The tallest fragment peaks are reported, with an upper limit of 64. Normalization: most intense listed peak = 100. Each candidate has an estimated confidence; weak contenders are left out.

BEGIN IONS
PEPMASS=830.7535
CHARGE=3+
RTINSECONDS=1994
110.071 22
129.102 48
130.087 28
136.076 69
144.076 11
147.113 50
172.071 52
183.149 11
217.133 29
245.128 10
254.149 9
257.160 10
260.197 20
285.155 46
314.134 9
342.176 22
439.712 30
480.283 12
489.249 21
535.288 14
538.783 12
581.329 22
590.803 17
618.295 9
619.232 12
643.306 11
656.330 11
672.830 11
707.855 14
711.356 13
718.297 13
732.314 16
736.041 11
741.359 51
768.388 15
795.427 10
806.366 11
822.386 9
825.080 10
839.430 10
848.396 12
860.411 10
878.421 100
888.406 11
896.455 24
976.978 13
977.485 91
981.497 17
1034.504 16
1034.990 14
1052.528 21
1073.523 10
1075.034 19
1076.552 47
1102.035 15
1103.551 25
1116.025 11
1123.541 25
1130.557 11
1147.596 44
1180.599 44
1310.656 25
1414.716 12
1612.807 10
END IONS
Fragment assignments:
  878.421 y7
  977.485 y8
  136.076 imm(Y)
  172.071 b2
  741.359 y6
  147.113 y1
  129.102 y1-H2O
  1076.552 y9
  285.155 b3
  1180.599 b12
  1147.596 y10
  439.712 y7²⁺
  130.087 y1-NH3
  1310.656 y11
  1103.551 y20²⁺
  581.329 y5
  110.071 imm(H)
  342.176 b4
  1052.528 b11
  489.249 y8²⁺
  260.197 y2
  1075.034 y19²⁺
  590.803 b12²⁺
  981.497 b10
  1034.504 b20²⁺
  707.855 b14²⁺
  711.356 y12-NH3²⁺
  976.978 y17²⁺
  1414.716 b14
  538.783 y9²⁺
  480.283 y4
  848.396 y15²⁺
  144.076 a2
  736.041 y20³⁺
  1116.025 b21²⁺
  1130.557 y10-NH3
  795.427 b8
  860.411 y7-H2O
  825.080 p-NH3³⁺
  1612.807 b16
  257.160 a3
  254.149 int. GPV
Matches:
  NGLGPVKEGEAQYAVVHC[+57.0215]TGYIK (0.99)
Modified residues: carbamidomethylation on C18
Precursor mass error: +0.6 ppm
Share of listed intensity explained: 79%
Cleavages seen: 18 of 22
Observed mass: 2489.239 Da

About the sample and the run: Conditions of this sample: run type: standard. Precursor fragmentation: HCD. Origin: chemical peptide synthesis.